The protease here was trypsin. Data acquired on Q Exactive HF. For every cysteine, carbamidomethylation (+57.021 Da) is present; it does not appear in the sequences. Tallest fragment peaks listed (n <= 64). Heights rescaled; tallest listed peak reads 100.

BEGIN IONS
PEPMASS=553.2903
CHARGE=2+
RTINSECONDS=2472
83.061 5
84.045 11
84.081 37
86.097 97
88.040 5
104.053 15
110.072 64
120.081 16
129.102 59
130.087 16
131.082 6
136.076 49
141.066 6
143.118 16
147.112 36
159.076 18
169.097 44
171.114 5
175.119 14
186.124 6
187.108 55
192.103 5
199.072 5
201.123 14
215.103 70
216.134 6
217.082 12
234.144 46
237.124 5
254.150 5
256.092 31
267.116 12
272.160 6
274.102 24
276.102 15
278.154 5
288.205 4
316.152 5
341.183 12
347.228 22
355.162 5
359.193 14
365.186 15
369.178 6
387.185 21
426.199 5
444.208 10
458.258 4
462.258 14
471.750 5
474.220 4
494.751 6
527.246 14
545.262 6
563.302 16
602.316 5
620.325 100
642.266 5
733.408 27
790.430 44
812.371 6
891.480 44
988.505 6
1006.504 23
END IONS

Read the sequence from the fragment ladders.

The precursor appears at m/z 553.2903 with charge 2+; its neutral mass is 1104.566 Da.

The y series is read from the C-terminus and starts from water plus a proton (19.018):
y1 147.112: +128.094 = K
y2 234.144: +87.032 = S
y3 347.228: +113.084 = L/I
y4 462.258: +115.030 = D
y5 563.302: +101.044 = T
y6 620.325: +57.023 = G
y7 733.408: +113.083 = L/I
y8 790.430: +57.022 = G
y9 891.480: +101.050 = T
y10 1006.504: +115.024 = D
From the end of the y ladder to the whole peptide (MH+): 99.07 = V

Beginning at a proton (1.007), read the b ions from the N-terminus:
b2 215.103: +214.096 = a gap, perhaps D + V
b3 316.152: +101.049 = T

The matched peptide is VDTGLGTDISK, calculated mass 1104.566 Da. The steps do not tell L from I, so the letters chosen there are not shown by the ladders.

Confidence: 0.99
Peak assignments: 620.325 y6, 86.097 immonium L/I, 215.103 b2, 129.102 y1-H2O, 187.108 a2, 234.144 y2, 790.430 y8, 891.480 y9, 84.081 immonium K-NH3, 147.112 y1, 256.092 DTG-H2O internal, 733.408 y7, 274.102 DTG internal, 1006.504 y10, 347.228 y3, 387.185 DTGL internal, 159.076 TG internal, 563.302 y5, 130.087 y1-NH3, 143.118 GL-CO internal, 462.258 y4, 201.123 IS internal, 217.082 DT internal, 216.134 y2-H2O, 494.751 y10-H2O^2, 272.160 TGL internal, 141.066 TG-H2O internal, 131.082 TG-CO internal, 355.162 b4-H2O, 316.152 b3, 602.316 y6-H2O, 199.072 DT-H2O internal, 171.114 GL internal, 254.150 TGL-H2O internal, 88.040 immonium D